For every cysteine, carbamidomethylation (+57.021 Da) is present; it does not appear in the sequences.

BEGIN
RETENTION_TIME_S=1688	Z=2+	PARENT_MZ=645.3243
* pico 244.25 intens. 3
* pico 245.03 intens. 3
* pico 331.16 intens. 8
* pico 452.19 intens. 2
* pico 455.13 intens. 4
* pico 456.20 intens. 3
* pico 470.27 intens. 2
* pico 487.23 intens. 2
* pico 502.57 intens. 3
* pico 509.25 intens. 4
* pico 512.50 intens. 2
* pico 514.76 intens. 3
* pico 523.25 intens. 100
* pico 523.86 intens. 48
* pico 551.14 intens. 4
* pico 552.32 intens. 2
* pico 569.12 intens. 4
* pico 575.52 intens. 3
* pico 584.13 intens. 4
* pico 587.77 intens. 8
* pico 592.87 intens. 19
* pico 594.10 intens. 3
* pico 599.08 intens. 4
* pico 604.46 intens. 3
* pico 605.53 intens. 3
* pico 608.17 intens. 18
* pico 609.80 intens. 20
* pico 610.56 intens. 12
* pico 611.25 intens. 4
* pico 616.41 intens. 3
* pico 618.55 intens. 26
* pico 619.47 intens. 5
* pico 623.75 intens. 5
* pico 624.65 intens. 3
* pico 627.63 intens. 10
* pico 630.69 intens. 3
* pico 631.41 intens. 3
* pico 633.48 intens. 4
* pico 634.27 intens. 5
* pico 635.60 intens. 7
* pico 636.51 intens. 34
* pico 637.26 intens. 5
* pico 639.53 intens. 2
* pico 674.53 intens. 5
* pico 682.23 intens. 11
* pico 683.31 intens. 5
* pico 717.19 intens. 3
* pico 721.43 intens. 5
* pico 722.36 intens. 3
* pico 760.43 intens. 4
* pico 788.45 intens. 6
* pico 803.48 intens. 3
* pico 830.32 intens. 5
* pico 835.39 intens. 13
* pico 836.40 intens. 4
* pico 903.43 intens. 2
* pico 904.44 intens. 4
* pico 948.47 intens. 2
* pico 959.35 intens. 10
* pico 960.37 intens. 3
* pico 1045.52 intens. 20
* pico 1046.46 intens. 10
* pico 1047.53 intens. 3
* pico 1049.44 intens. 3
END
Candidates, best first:
1) DEPINIGGYSPK, probability 0.99
PTMs: none
Elemental formula: C57H88N14O20
Calculated monoisotopic mass: 1288.6299 Da
Mass error: +3.2 ppm
Order not shown by the fragments: G7-Y9, P11-K12
Ion assignments: y2 = 244.25, b2 = 245.03, y3 = 331.16, b4 = 455.13, y10(2+) = 523.25, b5 = 569.12, y11(2+) = 587.77, y6 = 608.17, prec-H2O(2+) = 636.51, b6 = 682.23, b6 iso1 = 683.31, y8 = 835.39, y8 iso1 = 836.40, y9 = 948.47, b9 = 959.35, b9 iso1 = 960.37, y10 = 1045.52, b10 = 1046.46, b10 iso1 = 1047.53

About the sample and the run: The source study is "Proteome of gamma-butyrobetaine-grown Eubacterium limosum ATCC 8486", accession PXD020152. The material is from Eubacterium limosum. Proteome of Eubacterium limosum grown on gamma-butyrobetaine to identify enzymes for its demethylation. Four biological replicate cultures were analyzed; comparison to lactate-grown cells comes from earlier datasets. Sample details: strain: ATCC 8486; genome: CP019962.1; material: cells; treatment: gamma-butyrobetaine as growth substrate; dose: 50 mM; medium: defined anaerobic low salt medium. Digestion enzyme: trypsin. Source instrument: Orbitrap Fusion. MS2 resolution: low (0.5 m/z tolerance).